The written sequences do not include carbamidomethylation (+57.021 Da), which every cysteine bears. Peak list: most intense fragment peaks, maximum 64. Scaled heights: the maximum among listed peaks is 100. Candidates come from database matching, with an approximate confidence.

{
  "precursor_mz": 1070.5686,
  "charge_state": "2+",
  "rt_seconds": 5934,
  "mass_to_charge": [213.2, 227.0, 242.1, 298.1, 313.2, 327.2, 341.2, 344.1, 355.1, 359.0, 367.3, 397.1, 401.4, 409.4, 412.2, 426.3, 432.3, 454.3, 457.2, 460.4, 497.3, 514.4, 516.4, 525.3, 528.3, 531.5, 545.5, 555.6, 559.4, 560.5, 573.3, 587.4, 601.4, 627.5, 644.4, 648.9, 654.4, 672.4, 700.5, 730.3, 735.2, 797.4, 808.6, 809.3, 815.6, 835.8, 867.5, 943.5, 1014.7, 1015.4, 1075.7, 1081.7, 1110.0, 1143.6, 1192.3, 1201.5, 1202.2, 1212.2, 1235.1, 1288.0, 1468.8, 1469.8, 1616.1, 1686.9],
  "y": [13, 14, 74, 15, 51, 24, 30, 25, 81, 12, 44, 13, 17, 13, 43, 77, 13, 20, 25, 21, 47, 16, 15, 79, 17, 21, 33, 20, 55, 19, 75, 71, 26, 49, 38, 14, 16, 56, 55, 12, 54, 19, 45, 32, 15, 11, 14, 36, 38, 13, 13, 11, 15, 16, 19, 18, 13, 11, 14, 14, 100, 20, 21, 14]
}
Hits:
1. GALLVAFPDIEAGADLPESVR [near certain]
Modifications: none | Chemical formula: C96H154N24O31 | Monoisotopic mass: 2139.1212 Da | Precursor error: +0.7 ppm | Bonds covered: 11 of 20 | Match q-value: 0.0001 | Protein: Serine hydrolase family protein (KEC54_10140, A0A2N9AU16) | Position in protein: 90-110 | Organism: Methylorubrum extorquens | Neutral mass: 2139.123 Da
Assigned peaks: 242.1 = b3 | 327.2 = a4 | 355.1 = b4 | 426.3 = a5 | 454.3 = b5 | 525.3 = b6 | 587.4 = y5 | 644.4 = a7 | 654.4 = b7-H2O | 672.4 = b7 | 700.5 = y6 | 735.2 = y14^2+ | 797.4 = y7-H2O | 808.6 = y15^2+ | 815.6 = y7 | 943.5 = y9 | 1014.7 = y10 | 1143.6 = y11 | 1468.8 = y14 | 1469.8 = y14 isotope | 1686.9 = y16

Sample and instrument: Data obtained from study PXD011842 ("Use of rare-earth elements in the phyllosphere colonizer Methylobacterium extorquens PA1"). Taxonomy: Methylorubrum extorquens PA1. The sample: strain: PA1; material: bacterial cells. The digestion used trypsin. Mass spectrometer: Orbitrap Fusion. Fragmentation method: HCD. Expect fragment mass errors of up to 0.5 m/z.